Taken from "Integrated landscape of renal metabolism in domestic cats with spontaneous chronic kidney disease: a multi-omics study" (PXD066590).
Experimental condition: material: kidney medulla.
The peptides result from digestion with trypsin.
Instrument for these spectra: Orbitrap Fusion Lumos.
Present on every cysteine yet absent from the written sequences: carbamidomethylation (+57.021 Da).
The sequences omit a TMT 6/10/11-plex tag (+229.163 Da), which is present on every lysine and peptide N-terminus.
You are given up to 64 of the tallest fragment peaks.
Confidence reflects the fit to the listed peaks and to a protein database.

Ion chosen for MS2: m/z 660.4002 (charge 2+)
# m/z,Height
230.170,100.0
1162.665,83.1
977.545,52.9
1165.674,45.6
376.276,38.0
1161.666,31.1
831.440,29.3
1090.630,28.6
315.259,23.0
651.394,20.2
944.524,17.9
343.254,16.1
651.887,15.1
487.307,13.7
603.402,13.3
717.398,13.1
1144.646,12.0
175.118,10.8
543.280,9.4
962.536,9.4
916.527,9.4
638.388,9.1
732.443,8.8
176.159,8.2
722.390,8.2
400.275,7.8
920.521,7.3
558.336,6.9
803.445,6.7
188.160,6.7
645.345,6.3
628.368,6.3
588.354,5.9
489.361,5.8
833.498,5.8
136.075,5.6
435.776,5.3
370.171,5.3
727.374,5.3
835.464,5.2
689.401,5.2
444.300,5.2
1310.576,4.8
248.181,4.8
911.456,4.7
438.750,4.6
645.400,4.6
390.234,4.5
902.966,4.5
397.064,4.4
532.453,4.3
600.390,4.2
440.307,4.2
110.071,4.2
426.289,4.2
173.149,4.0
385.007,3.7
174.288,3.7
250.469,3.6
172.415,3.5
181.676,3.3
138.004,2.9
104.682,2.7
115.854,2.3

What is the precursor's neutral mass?
Evaluating 2 × (m/z − 1.00728) gives 1318.786 Da.

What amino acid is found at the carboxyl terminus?
It is lysine (K).

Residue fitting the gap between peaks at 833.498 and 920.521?
A residue mass of 87.032, that of serine (S), matches the observed gap of 87.023.

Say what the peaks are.
y1 376.276; y2 489.361; y3 603.402; y4 732.443; y5 833.498; y6 920.521; y7 977.545; b1 343.254; b2 400.275; b3 487.307; b4 588.354; b5 717.398; b6 831.440; b7 944.524; a1 315.259; a5 689.401; a6 803.445; a7 916.527; precursor-18^2+ 651.394; precursor-17^2+ 651.887; tag ion 230.170

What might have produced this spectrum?
- IGSTENLK - confident

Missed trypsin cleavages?
There are none.

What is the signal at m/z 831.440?
m/z 831.440 is identified as b6, representing the first 6 residues (IGSTEN), charge 1+.

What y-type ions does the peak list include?
y1, y2, y3, y4, y5, y6 and y7.